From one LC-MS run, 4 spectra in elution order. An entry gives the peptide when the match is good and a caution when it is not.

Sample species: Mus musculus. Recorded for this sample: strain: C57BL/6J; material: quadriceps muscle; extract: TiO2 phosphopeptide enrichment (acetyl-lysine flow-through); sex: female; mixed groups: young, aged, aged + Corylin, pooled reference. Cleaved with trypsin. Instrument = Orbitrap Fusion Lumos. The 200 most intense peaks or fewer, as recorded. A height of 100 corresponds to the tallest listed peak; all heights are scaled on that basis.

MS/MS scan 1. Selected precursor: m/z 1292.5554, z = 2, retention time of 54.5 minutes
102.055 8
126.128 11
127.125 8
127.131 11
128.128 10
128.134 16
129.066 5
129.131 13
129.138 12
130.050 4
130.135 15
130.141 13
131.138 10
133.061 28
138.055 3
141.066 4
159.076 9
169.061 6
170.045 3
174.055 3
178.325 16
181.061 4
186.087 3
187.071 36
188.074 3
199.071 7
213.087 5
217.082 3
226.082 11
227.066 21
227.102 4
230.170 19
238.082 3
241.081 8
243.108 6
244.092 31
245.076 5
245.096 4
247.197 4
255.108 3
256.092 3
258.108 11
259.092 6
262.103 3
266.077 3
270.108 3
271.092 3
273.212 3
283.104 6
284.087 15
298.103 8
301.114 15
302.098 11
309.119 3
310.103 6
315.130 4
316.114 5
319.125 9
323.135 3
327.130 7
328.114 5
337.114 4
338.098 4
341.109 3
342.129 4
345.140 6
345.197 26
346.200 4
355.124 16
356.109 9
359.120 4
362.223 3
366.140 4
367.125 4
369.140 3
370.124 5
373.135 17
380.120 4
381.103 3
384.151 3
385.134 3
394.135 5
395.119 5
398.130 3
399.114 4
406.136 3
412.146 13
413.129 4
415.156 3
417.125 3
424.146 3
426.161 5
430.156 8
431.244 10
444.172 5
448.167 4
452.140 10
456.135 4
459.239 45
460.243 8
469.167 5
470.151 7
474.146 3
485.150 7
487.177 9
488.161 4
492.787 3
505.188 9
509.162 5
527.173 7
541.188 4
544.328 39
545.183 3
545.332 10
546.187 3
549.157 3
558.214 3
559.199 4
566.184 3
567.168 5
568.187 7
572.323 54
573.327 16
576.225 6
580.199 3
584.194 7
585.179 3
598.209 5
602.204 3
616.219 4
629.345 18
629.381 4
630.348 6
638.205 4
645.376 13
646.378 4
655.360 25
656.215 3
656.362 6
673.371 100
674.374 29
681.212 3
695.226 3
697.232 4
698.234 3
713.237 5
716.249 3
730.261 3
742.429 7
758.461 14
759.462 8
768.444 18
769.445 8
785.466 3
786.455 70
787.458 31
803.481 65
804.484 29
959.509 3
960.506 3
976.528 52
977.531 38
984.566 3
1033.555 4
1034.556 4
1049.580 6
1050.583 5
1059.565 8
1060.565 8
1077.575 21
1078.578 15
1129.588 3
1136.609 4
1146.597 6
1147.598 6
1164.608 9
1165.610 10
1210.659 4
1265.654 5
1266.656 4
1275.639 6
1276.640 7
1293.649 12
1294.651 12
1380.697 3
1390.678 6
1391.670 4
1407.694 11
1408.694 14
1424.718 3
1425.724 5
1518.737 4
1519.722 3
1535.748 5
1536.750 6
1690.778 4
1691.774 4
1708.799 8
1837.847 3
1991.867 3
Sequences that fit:
* (tmt)-DNLTLW(kyn)TSENQGDEGDAGEGEN | 90%
Neutral mass: 2583.096 Da
Fragment matches:
102.055,Imm-E
126.128,tag reporter
127.125,tag reporter
127.131,tag reporter
128.128,tag reporter
128.134,tag reporter
129.066,AG internal
129.131,tag reporter
129.138,tag reporter
130.135,tag reporter
130.141,tag reporter
131.138,tag reporter
133.061,y1
159.076,EG-CO internal
169.061,EG-H2O internal
186.087,QG internal
187.071,EG internal
188.074,EG internal 13C
199.071,SE-H2O internal
217.082,SE internal
230.170,cleaved tag
243.108,NQ internal
244.092,y2-H2O
245.076,y2-NH3
245.096,y2-H2O 13C
258.108,AGE internal
262.103,y2
298.103,EGE-H2O internal
301.114,y3-H2O
302.098,y3-NH3
315.130,AGEG internal
316.114,EGE internal
319.125,y3
345.197,b1
346.200,b1 13C
359.120,GDEG internal
373.135,EGDA internal
415.156,NQGD internal
417.125,DEGD internal
430.156,y4-H2O
431.244,a2
448.167,y4
459.239,b2
460.243,b2 13C
487.177,y5-H2O
488.161,y5-NH3
505.188,y5
544.328,a3
545.332,a3 13C
558.214,y6-H2O
559.199,y6-NH3
572.323,b3
573.327,b3 13C
576.225,y6
645.376,a4
646.378,a4 13C
655.360,b4-H2O
656.362,b4-H2O 13C
673.371,b4
674.374,b4 13C
730.261,y8-H2O
758.461,a5
759.462,a5 13C
768.444,b5-H2O
769.445,b5-H2O 13C
786.455,b5
787.458,b5 13C
959.509,b6-NH3
960.506,b6-NH3 13C
976.528,b6
977.531,b6 13C
1049.580,a7
1050.583,a7 13C
1059.565,b7-H2O
1060.565,b7-H2O 13C
1077.575,b7
1078.578,b7 13C
1136.609,a8
1146.597,b8-H2O
1147.598,b8-H2O 13C
1164.608,b8
1165.610,b8 13C
1275.639,b9-H2O
1276.640,b9-H2O 13C
1390.678,b10-NH3
1391.670,b10-NH3 13C
1407.694,b10
1408.694,b10 13C
1518.737,b11-NH3
1535.748,b11
1536.750,b11 13C
1690.778,b13-NH3
1691.774,b13-NH3 13C
1991.867,b16-NH3

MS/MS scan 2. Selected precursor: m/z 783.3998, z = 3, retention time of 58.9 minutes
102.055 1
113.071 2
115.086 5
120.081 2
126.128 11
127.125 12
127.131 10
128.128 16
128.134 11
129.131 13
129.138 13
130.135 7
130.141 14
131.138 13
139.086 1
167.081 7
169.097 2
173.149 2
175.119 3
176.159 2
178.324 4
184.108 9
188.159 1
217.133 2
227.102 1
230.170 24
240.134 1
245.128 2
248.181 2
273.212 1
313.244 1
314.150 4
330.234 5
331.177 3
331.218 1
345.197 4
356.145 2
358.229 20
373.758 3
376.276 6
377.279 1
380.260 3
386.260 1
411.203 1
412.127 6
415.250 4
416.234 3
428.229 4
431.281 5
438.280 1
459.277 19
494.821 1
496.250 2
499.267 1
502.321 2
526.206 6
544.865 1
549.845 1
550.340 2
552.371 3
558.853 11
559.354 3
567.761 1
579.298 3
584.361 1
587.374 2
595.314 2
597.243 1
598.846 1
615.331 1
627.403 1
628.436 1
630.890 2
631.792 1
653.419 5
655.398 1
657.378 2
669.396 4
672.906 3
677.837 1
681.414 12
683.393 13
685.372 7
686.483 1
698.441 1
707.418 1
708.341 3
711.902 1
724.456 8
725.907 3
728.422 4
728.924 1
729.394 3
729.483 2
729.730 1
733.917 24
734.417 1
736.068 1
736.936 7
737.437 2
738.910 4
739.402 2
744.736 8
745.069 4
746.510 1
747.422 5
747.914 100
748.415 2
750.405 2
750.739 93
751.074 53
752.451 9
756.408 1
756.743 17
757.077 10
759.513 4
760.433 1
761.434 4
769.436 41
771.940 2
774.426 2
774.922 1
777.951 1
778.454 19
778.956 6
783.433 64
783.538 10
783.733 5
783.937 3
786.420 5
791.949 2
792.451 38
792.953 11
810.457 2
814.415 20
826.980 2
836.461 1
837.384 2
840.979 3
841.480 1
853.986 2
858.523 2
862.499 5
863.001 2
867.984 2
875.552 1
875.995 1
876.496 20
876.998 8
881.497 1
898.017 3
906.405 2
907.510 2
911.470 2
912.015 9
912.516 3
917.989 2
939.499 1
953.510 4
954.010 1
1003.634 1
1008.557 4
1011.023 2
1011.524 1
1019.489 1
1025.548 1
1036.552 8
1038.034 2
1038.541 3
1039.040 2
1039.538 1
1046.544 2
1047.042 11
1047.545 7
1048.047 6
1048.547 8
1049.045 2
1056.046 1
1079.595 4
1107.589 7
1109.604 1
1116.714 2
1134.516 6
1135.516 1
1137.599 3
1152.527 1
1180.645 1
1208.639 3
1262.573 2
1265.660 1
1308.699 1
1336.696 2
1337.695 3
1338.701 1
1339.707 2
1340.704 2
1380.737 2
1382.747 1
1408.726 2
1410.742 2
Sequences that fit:
* (tmt)-N(deam)AYEES(ph)LDQLETLK(tmt)R | 45%
Neutral mass: 2347.178 Da
Fragment matches:
102.055,Imm-E
126.128,tag reporter
127.125,tag reporter
127.131,tag reporter
128.128,tag reporter
128.134,tag reporter
129.131,tag reporter
129.138,tag reporter
130.135,tag reporter
130.141,tag reporter
131.138,tag reporter
175.119,y1
230.170,cleaved tag
345.197,b1
373.758,y4++
416.234,b2
438.280,y5++
494.821,y6++
549.845,y7-H2O++
550.340,y7-NH3++
558.853,y7++
559.354,y7++ 13C
579.298,b3
628.436,y3-NH3
672.906,y9++
707.418,y10-H3PO4++
708.341,b4
729.483,y4-NH3
746.510,y4
750.739,p-H3PO4+++
751.074,p-H3PO4+++ 13C
756.408,y10++
771.940,y11-H3PO4++
836.461,y12-H3PO4++
837.384,b5
858.523,y5-NH3
875.552,y5
906.405,b6-H3PO4
917.989,y13-H3PO4++
953.510,y14-H3PO4++
954.010,y14-H3PO4++ 13C
1019.489,b7-H3PO4
1038.541,b14-H3PO4++
1039.040,b14-H3PO4++ 13C
1039.538,b14-H3PO4++ 13C2
1134.516,b8-H3PO4
1135.516,b8-H3PO4 13C
1262.573,b9-H3PO4

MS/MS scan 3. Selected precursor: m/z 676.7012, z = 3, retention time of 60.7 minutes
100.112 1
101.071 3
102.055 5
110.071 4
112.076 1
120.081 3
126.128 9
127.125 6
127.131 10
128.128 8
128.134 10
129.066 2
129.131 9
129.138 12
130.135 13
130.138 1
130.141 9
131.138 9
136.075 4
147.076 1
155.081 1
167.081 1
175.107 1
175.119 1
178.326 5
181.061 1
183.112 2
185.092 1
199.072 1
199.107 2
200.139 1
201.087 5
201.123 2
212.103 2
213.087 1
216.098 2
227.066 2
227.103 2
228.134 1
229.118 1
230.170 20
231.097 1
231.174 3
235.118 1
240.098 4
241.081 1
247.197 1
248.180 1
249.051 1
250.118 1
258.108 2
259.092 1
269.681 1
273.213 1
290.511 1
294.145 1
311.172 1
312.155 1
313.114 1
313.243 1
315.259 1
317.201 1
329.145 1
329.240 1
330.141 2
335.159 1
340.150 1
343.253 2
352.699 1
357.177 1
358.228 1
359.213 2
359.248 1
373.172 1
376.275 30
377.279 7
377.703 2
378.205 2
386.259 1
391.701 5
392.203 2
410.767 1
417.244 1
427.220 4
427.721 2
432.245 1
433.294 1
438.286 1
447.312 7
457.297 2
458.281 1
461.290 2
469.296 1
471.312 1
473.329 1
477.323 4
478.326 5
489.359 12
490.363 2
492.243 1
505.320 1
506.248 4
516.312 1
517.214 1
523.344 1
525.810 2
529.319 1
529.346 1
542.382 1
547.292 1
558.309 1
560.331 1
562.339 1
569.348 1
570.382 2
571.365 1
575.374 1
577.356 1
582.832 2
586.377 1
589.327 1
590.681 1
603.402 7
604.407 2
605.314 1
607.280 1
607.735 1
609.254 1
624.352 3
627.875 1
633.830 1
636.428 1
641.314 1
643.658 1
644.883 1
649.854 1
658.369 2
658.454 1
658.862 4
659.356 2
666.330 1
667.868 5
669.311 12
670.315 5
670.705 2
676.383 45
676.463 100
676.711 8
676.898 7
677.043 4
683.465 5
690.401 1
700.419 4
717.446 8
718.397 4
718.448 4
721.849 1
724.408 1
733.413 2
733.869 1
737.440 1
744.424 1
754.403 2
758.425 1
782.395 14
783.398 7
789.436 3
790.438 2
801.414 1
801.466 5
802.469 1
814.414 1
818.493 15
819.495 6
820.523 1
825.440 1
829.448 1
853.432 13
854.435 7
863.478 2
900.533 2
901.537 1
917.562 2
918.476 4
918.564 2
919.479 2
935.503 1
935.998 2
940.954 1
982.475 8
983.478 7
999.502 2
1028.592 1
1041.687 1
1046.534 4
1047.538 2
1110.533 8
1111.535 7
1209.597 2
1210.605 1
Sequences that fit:
* (tmt)-EM(ox)YLAEQVTNNLK(tmt) as its M+1 isotope | 99%
Neutral mass: 2027.082 Da (M+1 peak)
Fragment matches:
101.071,Imm-Q
102.055,Imm-E
126.128,tag reporter
127.125,tag reporter
127.131,tag reporter
128.128,tag reporter
128.134,tag reporter
129.131,tag reporter
129.138,tag reporter
130.135,tag reporter
130.138,tag reporter
130.141,tag reporter
131.138,tag reporter
136.075,Imm-Y
183.112,VT-H2O internal
200.139,QV-CO internal
201.087,AE internal
201.123,VT internal
216.098,TN internal
228.134,QV internal
230.170,cleaved tag
231.174,cleaved tag 13C
240.098,EQ-H2O internal
258.108,EQ internal
329.145,AEQ internal
330.141,TNN internal
357.177,EQV internal
359.213,b1
359.248,y1-NH3
376.275,y1
377.279,y1 13C
489.359,y2
490.363,y2 13C
506.248,b2
586.377,y3-NH3
603.402,y3
604.407,y3 13C
605.314,b3-CH4SO
641.314,a3
669.311,b3
670.315,b3 13C
700.419,y4-NH3
717.446,y4
718.397,b4-CH4SO
718.448,y4 13C
754.403,a4
782.395,b4
783.398,b4 13C
789.436,b5-CH4SO
790.438,b5-CH4SO 13C
801.466,y5-NH3
802.469,y5-NH3 13C
818.493,y5
819.495,y5 13C
825.440,a5
853.432,b5
854.435,b5 13C
900.533,y6-NH3
901.537,y6-NH3 13C
917.562,y6
918.476,b6-CH4SO
918.564,y6 13C
919.479,b6-CH4SO 13C
982.475,b6
983.478,b6 13C
1028.592,y7-NH3
1046.534,b7-CH4SO
1047.538,b7-CH4SO 13C
1110.533,b7
1111.535,b7 13C
1209.597,b8
1210.605,b8 13C

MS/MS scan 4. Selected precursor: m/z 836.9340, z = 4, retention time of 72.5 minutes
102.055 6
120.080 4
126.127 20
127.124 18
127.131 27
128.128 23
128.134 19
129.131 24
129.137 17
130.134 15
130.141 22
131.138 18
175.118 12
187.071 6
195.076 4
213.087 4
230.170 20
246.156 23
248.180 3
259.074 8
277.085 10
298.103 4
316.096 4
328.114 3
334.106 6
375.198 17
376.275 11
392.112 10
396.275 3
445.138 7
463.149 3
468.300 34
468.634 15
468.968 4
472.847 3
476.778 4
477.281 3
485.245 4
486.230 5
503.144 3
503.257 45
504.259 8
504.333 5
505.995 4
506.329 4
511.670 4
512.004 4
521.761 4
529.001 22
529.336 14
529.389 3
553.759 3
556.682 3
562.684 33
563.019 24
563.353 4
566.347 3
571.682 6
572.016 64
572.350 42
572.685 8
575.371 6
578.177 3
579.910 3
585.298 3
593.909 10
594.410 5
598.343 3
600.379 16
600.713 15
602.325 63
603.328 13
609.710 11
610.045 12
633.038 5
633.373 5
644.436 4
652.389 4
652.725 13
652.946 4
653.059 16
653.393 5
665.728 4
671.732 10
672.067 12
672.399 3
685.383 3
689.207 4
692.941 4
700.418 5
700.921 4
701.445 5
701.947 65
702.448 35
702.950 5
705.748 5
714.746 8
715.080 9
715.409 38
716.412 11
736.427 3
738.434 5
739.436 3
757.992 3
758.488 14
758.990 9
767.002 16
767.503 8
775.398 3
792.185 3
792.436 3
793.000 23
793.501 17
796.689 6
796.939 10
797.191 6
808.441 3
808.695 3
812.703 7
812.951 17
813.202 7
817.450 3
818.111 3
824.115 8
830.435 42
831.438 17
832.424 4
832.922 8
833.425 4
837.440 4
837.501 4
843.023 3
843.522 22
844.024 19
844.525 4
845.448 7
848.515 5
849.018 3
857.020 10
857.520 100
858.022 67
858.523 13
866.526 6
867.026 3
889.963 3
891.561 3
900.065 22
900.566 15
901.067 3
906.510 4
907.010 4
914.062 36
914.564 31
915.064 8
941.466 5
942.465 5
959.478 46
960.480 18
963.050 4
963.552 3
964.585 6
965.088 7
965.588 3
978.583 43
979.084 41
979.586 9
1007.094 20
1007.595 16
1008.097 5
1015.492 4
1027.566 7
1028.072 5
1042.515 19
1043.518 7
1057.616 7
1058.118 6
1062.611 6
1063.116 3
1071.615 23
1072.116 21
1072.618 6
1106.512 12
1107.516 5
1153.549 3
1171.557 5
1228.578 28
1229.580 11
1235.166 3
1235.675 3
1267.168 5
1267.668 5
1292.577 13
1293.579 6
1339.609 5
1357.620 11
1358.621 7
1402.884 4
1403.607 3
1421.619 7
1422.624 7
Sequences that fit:
* (tmt)-K(tmt)K(tmt)LETDIS(ph)Q(deam)IQGEM(ox)EDIVQEAR | 85%
Neutral mass: 3343.707 Da
Fragment matches:
102.055,Imm-E
126.127,tag reporter
127.124,tag reporter
127.131,tag reporter
128.128,tag reporter
128.134,tag reporter
129.131,tag reporter
129.137,tag reporter
130.134,tag reporter
130.141,tag reporter
131.138,tag reporter
175.118,y1
187.071,GE internal
230.170,cleaved tag
246.156,y2
259.074,EM(ox)-H2O internal
277.085,EM(ox) internal
316.096,GEM(ox)-H2O internal
334.106,GEM(ox) internal
375.198,y3
392.112,M(ox)ED internal
396.275,b4+++
463.149,GEM(ox)E internal
468.300,b6+++
468.634,b6+++ 13C
468.968,b6+++ 13C2
472.847,b2++
485.245,y4-H2O
486.230,y4-NH3
503.257,y4
504.259,y4 13C
505.995,b7+++
506.329,b7+++ 13C
521.761,y9-CH4SO++
529.389,b3++
553.759,y9++
585.298,y5-NH3
593.909,b4++
594.410,b4++ 13C
602.325,y5
603.328,y5 13C
644.436,b5++
692.941,b6-H2O++
701.947,b6++
702.448,b6++ 13C
702.950,b6++ 13C2
715.409,y6
716.412,y6 13C
758.488,b7++
758.990,b7++ 13C
793.000,b8-H3PO4++
793.501,b8-H3PO4++ 13C
830.435,y7
831.438,y7 13C
857.520,b9-H3PO4++
858.022,b9-H3PO4++ 13C
858.523,b9-H3PO4++ 13C2
906.510,b9++
907.010,b9++ 13C
914.062,b10-H3PO4++
914.564,b10-H3PO4++ 13C
915.064,b10-H3PO4++ 13C2
941.466,y8-H2O
942.465,y8-H2O 13C
959.478,y8
960.480,y8 13C
963.050,b10++
963.552,b10++ 13C
1042.515,y9-CH4SO
1043.518,y9-CH4SO 13C
1106.512,y9
1107.516,y9 13C
1171.557,y10-CH4SO
1228.578,y11-CH4SO
1229.580,y11-CH4SO 13C
1292.577,y11
1293.579,y11 13C
1402.884,b6
1403.607,y12-NH3